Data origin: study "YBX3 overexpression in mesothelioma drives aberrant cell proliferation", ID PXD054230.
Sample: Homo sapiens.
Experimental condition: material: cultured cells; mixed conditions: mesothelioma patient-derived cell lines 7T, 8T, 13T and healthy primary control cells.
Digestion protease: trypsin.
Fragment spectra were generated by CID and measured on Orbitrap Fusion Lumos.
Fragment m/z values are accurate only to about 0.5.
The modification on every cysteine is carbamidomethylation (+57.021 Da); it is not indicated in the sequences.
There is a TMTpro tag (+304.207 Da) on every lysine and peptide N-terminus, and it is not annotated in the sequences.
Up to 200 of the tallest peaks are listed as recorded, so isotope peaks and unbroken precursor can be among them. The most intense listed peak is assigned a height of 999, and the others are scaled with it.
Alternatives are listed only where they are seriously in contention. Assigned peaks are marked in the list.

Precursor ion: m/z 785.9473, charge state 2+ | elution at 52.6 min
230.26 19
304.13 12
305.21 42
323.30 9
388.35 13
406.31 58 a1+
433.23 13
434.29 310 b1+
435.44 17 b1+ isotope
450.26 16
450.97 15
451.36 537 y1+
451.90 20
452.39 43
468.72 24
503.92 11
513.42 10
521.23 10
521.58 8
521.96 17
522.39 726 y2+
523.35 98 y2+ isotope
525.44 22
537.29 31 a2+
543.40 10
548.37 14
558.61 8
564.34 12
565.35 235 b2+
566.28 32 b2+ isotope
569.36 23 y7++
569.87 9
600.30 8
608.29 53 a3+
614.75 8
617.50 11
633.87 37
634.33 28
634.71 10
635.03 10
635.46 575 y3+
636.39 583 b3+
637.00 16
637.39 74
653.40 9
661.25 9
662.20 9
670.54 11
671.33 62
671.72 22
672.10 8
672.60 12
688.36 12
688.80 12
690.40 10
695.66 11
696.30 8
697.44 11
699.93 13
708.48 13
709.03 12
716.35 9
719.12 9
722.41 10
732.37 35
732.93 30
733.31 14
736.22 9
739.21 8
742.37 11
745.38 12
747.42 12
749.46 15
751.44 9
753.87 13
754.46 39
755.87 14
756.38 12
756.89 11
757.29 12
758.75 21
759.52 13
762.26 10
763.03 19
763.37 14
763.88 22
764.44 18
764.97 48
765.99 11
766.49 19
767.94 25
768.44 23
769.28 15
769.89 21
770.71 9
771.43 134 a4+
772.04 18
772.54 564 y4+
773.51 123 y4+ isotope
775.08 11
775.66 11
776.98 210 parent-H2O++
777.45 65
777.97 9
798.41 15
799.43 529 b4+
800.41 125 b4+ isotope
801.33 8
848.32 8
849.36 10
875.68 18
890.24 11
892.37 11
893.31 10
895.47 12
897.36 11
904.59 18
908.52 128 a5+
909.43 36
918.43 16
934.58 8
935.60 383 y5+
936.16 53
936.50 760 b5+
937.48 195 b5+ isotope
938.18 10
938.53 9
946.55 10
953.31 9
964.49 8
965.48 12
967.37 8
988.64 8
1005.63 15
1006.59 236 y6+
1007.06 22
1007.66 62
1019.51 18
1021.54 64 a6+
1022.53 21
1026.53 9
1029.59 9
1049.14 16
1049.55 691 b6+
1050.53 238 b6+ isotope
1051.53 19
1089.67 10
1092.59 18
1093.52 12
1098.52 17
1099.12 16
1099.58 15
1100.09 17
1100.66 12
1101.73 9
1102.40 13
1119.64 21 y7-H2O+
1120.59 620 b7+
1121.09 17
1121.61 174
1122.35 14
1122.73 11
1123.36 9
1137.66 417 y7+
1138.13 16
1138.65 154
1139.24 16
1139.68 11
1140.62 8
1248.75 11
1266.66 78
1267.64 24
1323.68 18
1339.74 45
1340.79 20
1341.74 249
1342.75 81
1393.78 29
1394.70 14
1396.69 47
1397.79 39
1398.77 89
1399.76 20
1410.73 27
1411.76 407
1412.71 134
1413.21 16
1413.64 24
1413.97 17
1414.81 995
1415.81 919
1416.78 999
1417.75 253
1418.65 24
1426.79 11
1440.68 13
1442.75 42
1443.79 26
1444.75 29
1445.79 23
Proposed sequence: EMAYHLAK, high, 99%
Molecular formula: C59[13C]14H117N13[15N]4O18S
Theoretical neutral mass: 1569.8834 Da
Share of listed intensity explained: 54%
Bond coverage: 7 of 7
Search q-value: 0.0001
From protein: 11-beta-hydroxysteroid dehydrogenase 1 (HSD11B1, P28845)
Protein positions: 49-56
Protein's organism: Homo sapiens
Observed mass: 1569.880 Da
Order not shown by the fragments: none